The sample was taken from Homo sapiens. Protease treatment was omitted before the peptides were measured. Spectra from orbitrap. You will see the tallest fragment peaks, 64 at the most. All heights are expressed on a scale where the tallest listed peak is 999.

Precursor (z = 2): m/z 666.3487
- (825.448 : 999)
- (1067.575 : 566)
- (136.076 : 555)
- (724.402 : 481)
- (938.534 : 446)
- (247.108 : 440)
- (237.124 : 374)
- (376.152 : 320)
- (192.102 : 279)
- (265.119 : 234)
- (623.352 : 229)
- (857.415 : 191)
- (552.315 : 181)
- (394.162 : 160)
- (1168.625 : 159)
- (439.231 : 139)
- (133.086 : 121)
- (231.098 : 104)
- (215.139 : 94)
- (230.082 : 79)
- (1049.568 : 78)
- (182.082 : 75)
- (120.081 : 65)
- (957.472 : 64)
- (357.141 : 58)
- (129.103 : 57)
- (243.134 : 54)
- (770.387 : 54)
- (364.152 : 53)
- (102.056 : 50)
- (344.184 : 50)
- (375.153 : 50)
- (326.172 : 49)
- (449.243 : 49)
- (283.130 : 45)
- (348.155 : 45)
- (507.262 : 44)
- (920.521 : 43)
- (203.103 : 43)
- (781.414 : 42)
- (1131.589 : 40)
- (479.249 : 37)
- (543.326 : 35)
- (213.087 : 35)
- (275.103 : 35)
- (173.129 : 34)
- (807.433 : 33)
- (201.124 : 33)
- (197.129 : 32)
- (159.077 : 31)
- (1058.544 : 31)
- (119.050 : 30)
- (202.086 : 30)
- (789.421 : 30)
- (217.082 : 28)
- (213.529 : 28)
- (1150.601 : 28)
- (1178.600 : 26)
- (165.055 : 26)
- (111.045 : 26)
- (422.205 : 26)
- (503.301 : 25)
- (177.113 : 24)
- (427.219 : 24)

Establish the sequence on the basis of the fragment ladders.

Precursor record: m/z 666.3487 | charge 2+ | neutral mass 1330.683 Da.

The y series is read from the C-terminus and starts from water plus a proton (19.018):
y1 182.082: +163.064 = Y
y2 283.130: +101.048 = T
y3 439.231: +156.101 = R
y4 552.315: +113.084 = L/I
y5 623.352: +71.037 = A
y6 724.402: +101.050 = T
y7 825.448: +101.046 = T
y8 938.534: +113.086 = L/I
y9 1067.575: +129.041 = E
y10 1168.625: +101.050 = T
Difference between MH+ and the last y ion: 163.07 = Y

b series, read from the N-terminus, beginning at a proton (1.007):
b2 265.119: +264.112 = a gap consistent with T + Y
b3 394.162: +129.043 = E
b 1049.568: +655.406 = residues left unassigned
From: last b ion; to: whole peptide (MH+ - H2O); difference: 264.11 = a gap consistent with T + Y

Matched peptide: YTELTTAIRTY. Calculated mass: 1330.677 Da. The masses do not tell L from I, so that choice is not read from the ladders.

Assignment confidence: 0.99
Marked peaks: immonium E (102.056), immonium Y (136.076), y1 (182.082), int LT-H2O (197.129), int TT (203.103), int TE-H2O (213.087), int LT (215.139), int TE (231.098), a2 (237.124), int EL (243.134), b2-H2O (247.108), b2 (265.119), y2 (283.130), int TEL-H2O (326.172), int TEL (344.184), b3-H2O (376.152), b3 (394.162), y3-NH3 (422.205), y3 (439.231), y4 (552.315), y5 (623.352), y6 (724.402), y7-H2O (807.433), y7 (825.448), y8-H2O (920.521), y8 (938.534), b9 (1049.568), y9 (1067.575), y10 (1168.625)